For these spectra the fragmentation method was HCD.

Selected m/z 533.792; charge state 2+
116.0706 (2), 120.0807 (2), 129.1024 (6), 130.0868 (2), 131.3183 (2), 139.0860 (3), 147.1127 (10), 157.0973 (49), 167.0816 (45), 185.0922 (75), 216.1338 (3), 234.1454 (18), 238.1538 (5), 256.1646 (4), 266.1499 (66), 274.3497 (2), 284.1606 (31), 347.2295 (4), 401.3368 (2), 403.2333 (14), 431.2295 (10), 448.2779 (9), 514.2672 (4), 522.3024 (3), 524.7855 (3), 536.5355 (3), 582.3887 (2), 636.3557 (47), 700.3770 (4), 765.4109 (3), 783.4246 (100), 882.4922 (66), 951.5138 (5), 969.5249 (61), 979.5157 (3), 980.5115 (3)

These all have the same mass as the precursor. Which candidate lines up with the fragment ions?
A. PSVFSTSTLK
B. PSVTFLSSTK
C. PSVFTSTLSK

C. Match counts for b and y ions: 9 for A, 6 for B and 11 for C.

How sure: 99%
Annotated peaks: y7 at 783.4246 | b2 at 185.0922 | b3-H2O at 266.1499 | y8 at 882.4922 | y9 at 969.5249 | a2 at 157.0973 | y6 at 636.3557 | b2-H2O at 167.0816 | b3 at 284.1606 | y2 at 234.1454 | a4 at 403.2333 | b4 at 431.2295 | y1 at 147.1127 | y4 at 448.2779 | y1-H2O at 129.1024 | y9-H2O at 951.5138 | b5-H2O at 514.2672 | y3 at 347.2295 | a3 at 256.1646 | y2-H2O at 216.1338 | precursor-H2O^2+ at 524.7855 | y7-H2O at 765.4109 | F immonium at 120.0807 | y1-NH3 at 130.0868